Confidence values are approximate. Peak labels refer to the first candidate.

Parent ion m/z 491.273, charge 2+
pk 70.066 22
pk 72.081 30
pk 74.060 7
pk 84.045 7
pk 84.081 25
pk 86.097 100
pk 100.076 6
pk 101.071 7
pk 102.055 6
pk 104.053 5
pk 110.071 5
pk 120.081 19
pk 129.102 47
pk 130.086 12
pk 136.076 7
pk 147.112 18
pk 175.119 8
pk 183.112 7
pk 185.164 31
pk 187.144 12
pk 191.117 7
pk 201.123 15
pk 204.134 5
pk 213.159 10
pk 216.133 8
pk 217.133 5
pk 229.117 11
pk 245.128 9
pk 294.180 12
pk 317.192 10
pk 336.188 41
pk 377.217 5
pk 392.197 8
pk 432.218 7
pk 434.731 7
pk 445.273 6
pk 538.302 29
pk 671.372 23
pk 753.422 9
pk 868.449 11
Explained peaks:
Imm-P	70.066
Imm-K-NH3	84.081
Imm-L/I	86.097
Imm-F	120.081
y1-H2O+	129.102
y1-NH3+	130.086
y1+	147.112
a2+	201.123
internal SK	216.133
internal PF-CO	217.133
b2+	229.117
internal PF	245.128
y2+	294.180
y6++	377.217
internal PFF	392.197
y7++	434.731
y4+	538.302
y6+	753.422
y7+	868.449
Proposed peptides:
* LDSKPFFK [confident, 99%]
Modified residues: none
Chemical formula: C48H72N10O12
Theoretical neutral mass: 980.5331 Da
Bond coverage: 5 of 7
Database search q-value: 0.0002
Protein match: Vacuolar transporter chaperone complex subunit 4 (VTC4, P47075)
Protein positions: 150-157
Taxon: Saccharomyces cerevisiae
Measured neutral mass: 980.531 Da
Residues the ladder does not order: S3-K4, P5-F6

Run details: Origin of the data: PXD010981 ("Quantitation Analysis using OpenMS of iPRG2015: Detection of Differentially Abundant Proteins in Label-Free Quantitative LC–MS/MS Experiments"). Taxonomy: Saccharomyces cerevisiae. Conditions of this sample: strain: S288c (ATCC 204508); material: tryptic digest of whole cells with spiked-in protein digests; spike-in mixture: sample 1. Proteins were cut into peptides with trypsin. Instrument and fragmentation method: Q Exactive, HCD.